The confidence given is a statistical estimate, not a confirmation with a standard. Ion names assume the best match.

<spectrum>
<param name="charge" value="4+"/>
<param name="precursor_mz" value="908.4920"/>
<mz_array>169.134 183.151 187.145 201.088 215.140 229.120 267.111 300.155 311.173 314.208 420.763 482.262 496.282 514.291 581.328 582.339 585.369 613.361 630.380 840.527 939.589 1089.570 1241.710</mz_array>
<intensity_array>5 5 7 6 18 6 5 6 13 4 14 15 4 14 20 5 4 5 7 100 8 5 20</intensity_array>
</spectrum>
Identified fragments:
187.15: a2
201.09: int EA
215.14: b2
229.12: int VE
300.16: int VEA
311.17: int NPV
314.21: b3
420.76: y8++
482.26: int PIAAE
496.28: b5-H2O
514.29: b5
581.33: int PIAAEV
613.36: b6
630.38: y6
840.53: y8
939.59: y9
1241.71: y12
Ranking:
1. TLVEAVAENC(cam)PNAFIHIISNPVNSTVPIAAEVLK - possible
Measured neutral mass: 3629.939 Da

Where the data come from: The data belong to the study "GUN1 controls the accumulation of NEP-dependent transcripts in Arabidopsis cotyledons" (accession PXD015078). The analysed material came from Arabidopsis thaliana. The enzyme used for digestion was trypsin. The mass spectrometer used for acquisition was Q Exactive.